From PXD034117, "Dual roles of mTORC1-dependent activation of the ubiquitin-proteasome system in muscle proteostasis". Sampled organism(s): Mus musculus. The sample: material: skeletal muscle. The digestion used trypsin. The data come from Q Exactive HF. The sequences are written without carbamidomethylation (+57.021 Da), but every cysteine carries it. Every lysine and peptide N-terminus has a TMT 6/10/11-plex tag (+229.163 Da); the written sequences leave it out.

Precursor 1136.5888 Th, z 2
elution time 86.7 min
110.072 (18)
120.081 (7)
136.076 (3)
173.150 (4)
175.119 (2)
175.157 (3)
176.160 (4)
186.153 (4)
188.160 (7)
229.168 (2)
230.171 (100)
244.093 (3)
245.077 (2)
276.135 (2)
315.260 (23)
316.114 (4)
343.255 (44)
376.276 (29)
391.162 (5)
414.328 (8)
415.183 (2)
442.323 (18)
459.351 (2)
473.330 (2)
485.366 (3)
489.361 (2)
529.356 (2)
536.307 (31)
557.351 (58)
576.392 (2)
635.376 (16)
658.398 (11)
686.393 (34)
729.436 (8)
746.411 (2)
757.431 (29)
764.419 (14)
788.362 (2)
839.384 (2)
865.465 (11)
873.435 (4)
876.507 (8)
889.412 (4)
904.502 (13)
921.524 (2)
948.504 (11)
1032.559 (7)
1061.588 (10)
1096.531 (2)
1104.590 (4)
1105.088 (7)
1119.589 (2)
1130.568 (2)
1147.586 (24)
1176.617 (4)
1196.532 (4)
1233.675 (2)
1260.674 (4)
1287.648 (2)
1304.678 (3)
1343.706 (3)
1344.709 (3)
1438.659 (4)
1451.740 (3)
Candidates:
1) LVDEAFQDLM(+15.99)TEVCK, probability 0.99
Calculated mass: 2271.1533 Da; Intensity explained: 87%; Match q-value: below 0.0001; Residues whose order the peaks leave open: none
Labelled peaks: whole tag at 230.171, b(3) at 557.351, b(1) at 343.255, b(4) at 686.393, y(2) at 536.307, b(5) at 757.431, y(1) at 376.276, b(8) at 1147.586, a(1) at 315.260, b(2) at 442.323, y(3) at 635.376, y(4) at 764.419, b(6) at 904.502, a(4) at 658.398, y(6)-CH4SO at 948.504, y(5) at 865.465, y(7)-CH4SO at 1061.588, a(2) at 414.328, a(6) at 876.507, a(5) at 729.436, immonium F at 120.081, b(7) at 1032.559, precursor-CH4SO++ isotope at 1105.088, internal FQD at 391.162, y(8)-CH4SO at 1176.617, b(9) at 1260.674, precursor-CH4SO++ at 1104.590, internal DEA at 316.114, internal QD at 244.093, y(9)-CH4SO at 1304.678, b(10)-CH4SO isotope at 1344.709, y(10)-CH4SO at 1451.740, b(10)-CH4SO at 1343.706, y(4)-H2O at 746.411, a(8) at 1119.589, b(8)-NH3 at 1130.568, internal DE at 245.077, internal FQ at 276.135, a(3) at 529.356, internal VDEA at 415.183